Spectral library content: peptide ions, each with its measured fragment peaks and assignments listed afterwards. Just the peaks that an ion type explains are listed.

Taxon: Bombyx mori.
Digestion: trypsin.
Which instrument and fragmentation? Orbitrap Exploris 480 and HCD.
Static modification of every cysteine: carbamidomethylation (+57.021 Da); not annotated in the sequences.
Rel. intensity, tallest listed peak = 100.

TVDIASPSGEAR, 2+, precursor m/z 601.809
173.130 / 100 = a2;
175.121 / 14 = y1;
201.125 / 47 = b2;
229.120 / 7 = int. DI;
246.158 / 10 = y2;
316.153 / 53 = b3;
616.310 / 39 = y6;
703.336 / 44 = y7;
774.374 / 64 = y8;
887.467 / 21 = y9;
1002.493 / 64 = y10
Probability correct: 99%